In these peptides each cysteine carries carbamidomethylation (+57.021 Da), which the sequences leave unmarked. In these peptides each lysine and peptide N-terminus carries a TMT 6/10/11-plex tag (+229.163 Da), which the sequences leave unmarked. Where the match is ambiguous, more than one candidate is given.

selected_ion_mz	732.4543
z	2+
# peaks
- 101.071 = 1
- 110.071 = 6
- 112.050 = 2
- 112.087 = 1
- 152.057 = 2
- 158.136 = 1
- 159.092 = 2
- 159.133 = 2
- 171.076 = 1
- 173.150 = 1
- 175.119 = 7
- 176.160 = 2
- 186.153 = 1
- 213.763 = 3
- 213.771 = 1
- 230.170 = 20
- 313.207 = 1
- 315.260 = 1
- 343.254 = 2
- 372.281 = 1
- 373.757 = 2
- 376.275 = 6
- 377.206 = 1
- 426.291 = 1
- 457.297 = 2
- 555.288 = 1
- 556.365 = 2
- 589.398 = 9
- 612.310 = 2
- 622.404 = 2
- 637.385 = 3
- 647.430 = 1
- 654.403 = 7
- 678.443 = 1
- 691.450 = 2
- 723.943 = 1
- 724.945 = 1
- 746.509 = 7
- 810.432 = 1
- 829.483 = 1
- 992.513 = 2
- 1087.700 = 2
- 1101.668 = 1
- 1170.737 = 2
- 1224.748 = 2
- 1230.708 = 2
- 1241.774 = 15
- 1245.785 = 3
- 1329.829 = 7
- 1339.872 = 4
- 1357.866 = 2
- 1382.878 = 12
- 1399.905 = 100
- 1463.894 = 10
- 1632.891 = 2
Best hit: M(ox)LLDIKTR
Certainty: fairly high
Modifications: oxidation on M1
Chemical formula: C59[13C]8H120N14[15N]2O17S
Mass error: -0.5 ppm
Cleavages seen: 3 of 7
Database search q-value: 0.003
Measured neutral mass: 1462.894 Da
Matched peaks: 112.087 (imm R-NH3) | 175.119 (y1) | 230.170 (whole tag) | 373.757 (y4^2) | 377.206 (b1) | 426.291 (b2-CH4SO) | 654.403 (b4-CH4SO) | 723.943 (p-NH3^2) | 746.509 (y4) | 1087.700 (y7) | 1170.737 (b6-H2O) | 1463.894 (p)

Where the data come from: Organism(s): Homo sapiens. Pilot study mapping proteome and phosphoproteome changes in Barrett's esophagus lesions versus paired adjacent normal squamous tissue and biopsies from non-Barrett's patients. Two cohorts of ten biopsies each (discovery, deeply fractionated; validation, shallow) were TMT-multiplexed, with phosphopeptide enrichment. Conditions of this sample: material: esophageal biopsy; multiplexed: Barrett's esophagus, paired adjacent normal and non-Barrett's control biopsies. The proteins had been digested by trypsin. What were the spectra measured on? Q Exactive HF-X. Where isotope peaks gave a fragment's charge, it was converted to its singly charged m/z.